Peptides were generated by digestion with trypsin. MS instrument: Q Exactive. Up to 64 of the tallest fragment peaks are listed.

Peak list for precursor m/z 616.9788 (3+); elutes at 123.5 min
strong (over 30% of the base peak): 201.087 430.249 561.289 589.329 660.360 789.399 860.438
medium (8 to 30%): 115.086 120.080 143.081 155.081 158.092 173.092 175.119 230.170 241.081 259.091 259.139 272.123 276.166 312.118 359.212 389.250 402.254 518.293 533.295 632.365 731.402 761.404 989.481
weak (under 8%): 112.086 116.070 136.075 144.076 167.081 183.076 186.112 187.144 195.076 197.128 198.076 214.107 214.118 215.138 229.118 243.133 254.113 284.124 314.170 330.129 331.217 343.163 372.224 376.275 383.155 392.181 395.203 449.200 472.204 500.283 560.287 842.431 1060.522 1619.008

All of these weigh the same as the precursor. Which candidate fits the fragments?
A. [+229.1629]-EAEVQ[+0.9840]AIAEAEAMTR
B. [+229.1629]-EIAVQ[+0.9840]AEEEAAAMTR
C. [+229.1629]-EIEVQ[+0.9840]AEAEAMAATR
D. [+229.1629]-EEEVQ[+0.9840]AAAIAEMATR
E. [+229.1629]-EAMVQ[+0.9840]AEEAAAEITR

The peptide is [+229.1629]-EAMVQ[+0.9840]AEEAAAEITR (E).

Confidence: almost certain, 98%
Peak annotations: b3 (561.289), b4 (660.360), b5 (789.399), b2 (430.249), b6 (860.438), int. Q[+0.9840]A (201.087), y5 (589.329), y1 (175.119), y7 (731.402), b1 (359.212), y3 (389.250), y2-NH3 (259.139), a3 (533.295), b7 (989.481), int. EAA (272.123), whole tag (230.170), int. Q[+0.9840]A-CO (173.092), a5 (761.404), int. AA (143.081), y4 (518.293), a4 (632.365), int. EE (259.091), int. EE-H2O (241.081), y2 (276.166), a2 (402.254), int. Q[+0.9840]AE-H2O (312.118), y1-NH3 (158.092), int. AA-CO (115.086), int. IT (215.138), y10 (1060.522), int. VQ[+0.9840] (229.118), int. Q[+0.9840]AE (330.129), int. IT-CO (187.144), y3-NH3 (372.224), b6-H2O (842.431), int. EAAA (343.163), int. AAA (214.118), a1 (331.217), int. EI (243.133), imm(R-NH3) (112.086), y4-H2O (500.283), int. EAA-H2O (254.113), int. AEI (314.170), int. IT-H2O (197.128)